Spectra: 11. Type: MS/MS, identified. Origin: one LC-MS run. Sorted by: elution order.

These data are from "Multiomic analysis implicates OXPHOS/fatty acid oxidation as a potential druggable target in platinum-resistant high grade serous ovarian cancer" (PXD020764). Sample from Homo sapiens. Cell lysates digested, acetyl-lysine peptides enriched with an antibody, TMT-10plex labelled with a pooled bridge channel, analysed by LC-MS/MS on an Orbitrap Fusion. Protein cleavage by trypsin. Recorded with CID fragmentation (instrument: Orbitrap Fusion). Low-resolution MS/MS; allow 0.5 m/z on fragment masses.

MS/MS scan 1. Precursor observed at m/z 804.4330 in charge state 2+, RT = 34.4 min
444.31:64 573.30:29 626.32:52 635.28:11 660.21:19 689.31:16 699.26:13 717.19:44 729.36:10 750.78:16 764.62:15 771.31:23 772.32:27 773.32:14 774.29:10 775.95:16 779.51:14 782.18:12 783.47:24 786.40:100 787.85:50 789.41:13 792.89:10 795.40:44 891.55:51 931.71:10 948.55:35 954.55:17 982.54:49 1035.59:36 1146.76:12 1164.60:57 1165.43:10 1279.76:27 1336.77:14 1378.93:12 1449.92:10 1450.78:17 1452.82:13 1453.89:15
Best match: [TMT6plex]-VDESGPPAPSK[Acetyl]PR - firm, 99%
Mods: a TMT 6/10/11-plex tag on the N-terminus and acetylation on K11 | Bonds covered: 7 of 12 | Source protein: Sister chromatid cohesion protein PDS5 homolog A (PDS5A, Q29RF7)
Peak assignments: 444.31 b(2) | 1164.60 y(11) | 626.32 y(5) | 891.55 y(8) | 982.54 b(8) | 717.19 b(5) or b(12)++ | 795.40 parent-H2O++ | 1035.59 y(10) | 948.55 y(9) | 573.30 b(3) | 1279.76 y(12) | 954.55 a(8) | 689.31 a(5) | 1336.77 b(11) | 699.26 b(5)-H2O | 1165.43 y(11) 13C

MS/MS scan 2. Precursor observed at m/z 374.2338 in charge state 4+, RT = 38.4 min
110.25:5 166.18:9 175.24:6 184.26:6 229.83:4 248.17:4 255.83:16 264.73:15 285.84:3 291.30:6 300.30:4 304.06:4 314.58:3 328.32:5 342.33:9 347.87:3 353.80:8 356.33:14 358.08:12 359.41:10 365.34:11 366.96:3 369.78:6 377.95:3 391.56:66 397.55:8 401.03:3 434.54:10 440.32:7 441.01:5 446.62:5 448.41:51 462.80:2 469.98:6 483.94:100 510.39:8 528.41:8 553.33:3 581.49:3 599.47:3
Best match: [TMT6plex]-RALIVLAHSER - firm, 99%
Mods: a TMT 6/10/11-plex tag on the N-terminus | Bonds covered: 5 of 10 | Source protein: NAD(P)H dehydrogenase [quinone] 1 (NQO1, P15559)
Peak assignments: 483.94 b(7)++ | 391.56 y(3) | 448.41 b(6)++ | 264.73 y(4)++ | 342.33 b(4)++ | 528.41 y(4) | 510.39 y(4)-H2O or y(9)-H2O++ | 175.24 y(1) | 110.25 H immonium | 300.30 y(5)++ | 599.47 y(5)

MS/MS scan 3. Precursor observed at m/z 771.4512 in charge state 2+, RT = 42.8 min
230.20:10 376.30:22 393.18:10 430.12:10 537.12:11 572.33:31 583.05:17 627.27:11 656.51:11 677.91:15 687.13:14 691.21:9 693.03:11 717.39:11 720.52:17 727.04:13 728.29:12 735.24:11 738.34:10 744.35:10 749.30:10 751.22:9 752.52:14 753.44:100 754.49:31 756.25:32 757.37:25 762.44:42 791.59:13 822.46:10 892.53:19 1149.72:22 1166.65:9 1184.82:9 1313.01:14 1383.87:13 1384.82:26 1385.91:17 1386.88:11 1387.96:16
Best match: [TMT6plex]-YSGLTASSK[Acetyl]K[TMT6plex] - firm, 99%
Mods: a TMT 6/10/11-plex tag on the N-terminus, acetylation on K9 and a TMT 6/10/11-plex tag on K10 | Bonds covered: 5 of 9 | Source protein: Uncharacterized protein KIAA1143 (KIAA1143, Q96AT1)
Peak assignments: 762.44 parent-H2O++ | 1149.72 y(9) | 376.30 y(1) | 892.53 y(6) | 720.52 y(4) | 791.59 y(5) | 822.46 b(6) | 393.18 b(1) | 1166.65 b(9)

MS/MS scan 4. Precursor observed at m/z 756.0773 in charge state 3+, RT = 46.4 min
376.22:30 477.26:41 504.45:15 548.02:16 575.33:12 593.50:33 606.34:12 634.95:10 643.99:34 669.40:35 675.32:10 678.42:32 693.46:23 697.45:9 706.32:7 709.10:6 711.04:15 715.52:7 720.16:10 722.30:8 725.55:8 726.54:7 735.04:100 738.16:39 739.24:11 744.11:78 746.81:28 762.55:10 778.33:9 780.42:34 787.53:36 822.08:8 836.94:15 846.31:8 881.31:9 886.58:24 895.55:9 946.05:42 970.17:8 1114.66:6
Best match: [TMT6plex]-ETPSATK[Acetyl]QATSISSETK[TMT6plex] - firm, 99%
Mods: a TMT 6/10/11-plex tag on the N-terminus, acetylation on K7 and a TMT 6/10/11-plex tag on K17 | Bonds covered: 9 of 16 | Source protein: DNA mismatch repair protein Msh6 (MSH6, P52701)
Peak assignments: 735.04 b(12)-H2O++ | 744.11 b(12)++ | 946.05 b(16)++ | 477.26 y(2) | 787.53 b(13)++ | 643.99 b(10)++ | 780.42 y(5) | 593.50 b(9)++ | 678.42 b(11)-H2O++ | 376.22 y(1) | 886.58 b(15)-H2O++ | 693.46 y(4) | 606.34 y(3) | 675.32 y(4)-H2O | 634.95 b(10)-H2O++ | 895.55 b(15)++ | 778.33 b(13)-H2O++ | 822.08 b(14)-H2O++ | 715.52 b(5) | 1114.66 b(8)

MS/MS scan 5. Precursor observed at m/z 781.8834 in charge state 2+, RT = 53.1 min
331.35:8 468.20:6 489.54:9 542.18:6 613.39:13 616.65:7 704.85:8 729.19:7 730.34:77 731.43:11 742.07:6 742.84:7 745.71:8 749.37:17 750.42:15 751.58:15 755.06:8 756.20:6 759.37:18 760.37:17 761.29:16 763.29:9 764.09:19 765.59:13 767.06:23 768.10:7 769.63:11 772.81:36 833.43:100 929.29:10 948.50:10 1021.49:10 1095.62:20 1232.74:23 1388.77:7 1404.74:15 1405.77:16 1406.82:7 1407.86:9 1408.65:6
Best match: [TMT6plex]-THFDYQFGYR - firm, 99%
Mods: a TMT 6/10/11-plex tag on the N-terminus | Bonds covered: 7 of 9 | Source protein: La-related protein 1 (LARP1, Q6PKG0)
Peak assignments: 833.43 y(6) | 730.34 b(4) | 772.81 parent-H2O++ | 1232.74 y(9) | 1095.62 y(8) | 613.39 b(8)++ | 731.43 b(4) 13C | 948.50 y(7) | 1021.49 b(6) | 331.35 b(1) | 1388.77 b(9) | 616.65 y(9)++ | 542.18 y(4) | 468.20 b(2)

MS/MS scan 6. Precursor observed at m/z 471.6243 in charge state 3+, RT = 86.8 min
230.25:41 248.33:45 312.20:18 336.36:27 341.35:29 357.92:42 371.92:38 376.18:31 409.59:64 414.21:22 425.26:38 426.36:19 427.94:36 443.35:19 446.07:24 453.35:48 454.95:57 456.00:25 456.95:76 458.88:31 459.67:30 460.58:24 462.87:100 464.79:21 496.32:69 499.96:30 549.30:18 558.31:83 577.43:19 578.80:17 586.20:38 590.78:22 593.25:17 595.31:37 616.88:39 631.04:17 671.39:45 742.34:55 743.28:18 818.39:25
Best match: [TMT6plex]-TNIIFVAIHR - firm, 99%
Mods: a TMT 6/10/11-plex tag on the N-terminus | Bonds covered: 6 of 9 | Source protein: Metalloreductase STEAP2 (STEAP2, Q8NFT2)
Peak assignments: 558.31 b(3) | 496.32 y(4) | 409.59 b(5)++ | 742.34 y(6) | 671.39 b(4) | 425.26 y(3) | 371.92 y(6)++ | 595.31 y(5) | 336.36 b(4)++ | 818.39 b(5) | 743.28 y(6) 13C | 312.20 y(2)

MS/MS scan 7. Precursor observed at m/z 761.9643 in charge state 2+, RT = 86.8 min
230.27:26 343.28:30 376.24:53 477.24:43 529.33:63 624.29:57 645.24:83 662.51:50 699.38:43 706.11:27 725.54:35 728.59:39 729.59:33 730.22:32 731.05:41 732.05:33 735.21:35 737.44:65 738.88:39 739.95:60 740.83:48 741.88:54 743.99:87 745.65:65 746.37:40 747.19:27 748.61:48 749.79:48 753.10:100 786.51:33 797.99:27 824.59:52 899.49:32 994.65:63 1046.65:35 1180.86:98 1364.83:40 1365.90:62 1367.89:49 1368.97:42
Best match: [TMT6plex]-IGEK[Acetyl]SLFTK[TMT6plex] - firm, 99%
Mods: a TMT 6/10/11-plex tag on the N-terminus, acetylation on K4 and a TMT 6/10/11-plex tag on K9 | Bonds covered: 7 of 8 | Source protein: Porphobilinogen deaminase (HMBS, P08397)
Peak assignments: 753.10 parent-H2O++ | 1180.86 y(8) | 737.44 y(4) | 529.33 b(3) | 994.65 y(6) | 624.29 y(3) | 376.24 y(1) | 824.59 y(5) | 477.24 y(2) | 699.38 b(4) | 1046.65 b(7) | 786.51 b(5) | 899.49 b(6) | 343.28 b(1)

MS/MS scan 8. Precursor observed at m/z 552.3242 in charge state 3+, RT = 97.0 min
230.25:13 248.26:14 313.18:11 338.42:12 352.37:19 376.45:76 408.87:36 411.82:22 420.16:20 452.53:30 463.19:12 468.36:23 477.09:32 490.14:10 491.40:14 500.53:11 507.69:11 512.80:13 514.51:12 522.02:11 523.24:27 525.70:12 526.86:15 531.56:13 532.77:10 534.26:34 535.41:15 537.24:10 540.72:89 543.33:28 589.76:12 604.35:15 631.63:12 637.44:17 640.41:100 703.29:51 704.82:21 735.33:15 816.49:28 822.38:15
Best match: [TMT6plex]-K[Acetyl]FGVLSDNFK[TMT6plex] - firm, 99%
Mods: a TMT 6/10/11-plex tag on the N-terminus, acetylation on K1 and a TMT 6/10/11-plex tag on K10 | Bonds covered: 7 of 9 | Source protein: Amidophosphoribosyltransferase (PPAT, Q06203)
Peak assignments: 640.41 b(9)++ | 376.45 y(1) | 703.29 b(4) | 408.87 b(5)++ | 477.09 y(6)++ | 452.53 b(6)++ | 816.49 b(5) | 523.24 y(2) | 420.16 y(5)++ | 352.37 b(4)++ | 637.44 y(3) | 604.35 b(3) | 735.33 y(4)-NH3

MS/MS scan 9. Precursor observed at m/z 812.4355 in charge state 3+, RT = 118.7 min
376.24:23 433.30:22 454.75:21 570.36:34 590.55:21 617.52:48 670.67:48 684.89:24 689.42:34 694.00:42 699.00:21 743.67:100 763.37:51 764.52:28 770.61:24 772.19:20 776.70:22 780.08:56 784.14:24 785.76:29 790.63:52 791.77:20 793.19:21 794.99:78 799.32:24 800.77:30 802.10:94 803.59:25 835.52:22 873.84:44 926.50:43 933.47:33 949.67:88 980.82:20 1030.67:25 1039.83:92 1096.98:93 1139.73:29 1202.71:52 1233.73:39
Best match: [TMT6plex]-QPDSPTALYHFNASLYLLR - firm, 99%
Mods: a TMT 6/10/11-plex tag on the N-terminus | Bonds covered: 9 of 18 | Source protein: Myb-binding protein 1A (MYBBP1A, Q9BQG0)
Peak assignments: 1039.83 y(18)++ | 949.67 y(8) | 1202.71 b(9) | 617.52 y(10)++ | 670.67 b(10)++ | 926.50 b(7) | 1233.73 y(10) | 570.36 b(3) | 933.47 y(16)++ | 800.77 b(12)++ | 764.52 y(6) | 1030.67 y(18)-H2O++ | 835.52 y(7) | 699.00 y(11)++

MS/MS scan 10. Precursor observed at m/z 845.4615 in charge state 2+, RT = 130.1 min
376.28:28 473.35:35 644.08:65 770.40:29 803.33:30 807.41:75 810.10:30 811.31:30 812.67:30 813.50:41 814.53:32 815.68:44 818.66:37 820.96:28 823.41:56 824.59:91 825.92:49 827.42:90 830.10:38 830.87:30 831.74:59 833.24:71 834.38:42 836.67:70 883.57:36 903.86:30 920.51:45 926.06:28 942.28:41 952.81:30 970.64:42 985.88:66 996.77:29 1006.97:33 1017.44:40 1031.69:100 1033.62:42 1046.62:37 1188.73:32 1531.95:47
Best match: [TMT6plex]-GNTAAYLLYAFTR - good, 90%
Mods: a TMT 6/10/11-plex tag on the N-terminus | Bonds covered: 5 of 12 | Source protein: Arginine--tRNA ligase, cytoplasmic (RARS1, P54136)
Peak assignments: 807.41 b(6) | 836.67 parent-H2O++ | 920.51 b(7) | 1033.62 b(8) | 1046.62 y(8) | 883.57 y(7) | 1188.73 y(10) | 770.40 y(6)

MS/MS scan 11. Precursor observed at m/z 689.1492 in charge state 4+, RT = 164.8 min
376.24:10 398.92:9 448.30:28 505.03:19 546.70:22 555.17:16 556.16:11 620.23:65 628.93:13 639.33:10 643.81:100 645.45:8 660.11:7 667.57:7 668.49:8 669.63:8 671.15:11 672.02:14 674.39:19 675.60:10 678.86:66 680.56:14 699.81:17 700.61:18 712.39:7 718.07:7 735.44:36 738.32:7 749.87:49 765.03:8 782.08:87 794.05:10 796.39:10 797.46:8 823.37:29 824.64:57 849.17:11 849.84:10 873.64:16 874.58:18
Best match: [TMT6plex]-ANNPGIVLTFVLPTEQFHLGK[TMT6plex] - good, 90%
Mods: a TMT 6/10/11-plex tag on the N-terminus and a TMT 6/10/11-plex tag on K21 | Bonds covered: 7 of 20 | Source protein: Probable ATP-dependent RNA helicase DDX56 (DDX56, Q9NY93)
Peak assignments: 678.86 b(11)++ | 749.87 y(11)++ | 735.44 b(12)++ | 823.37 y(12)++ | 699.81 y(10)++ | 873.64 y(13)++ | 628.93 b(10)++ | 376.24 y(1) | 796.39 b(6)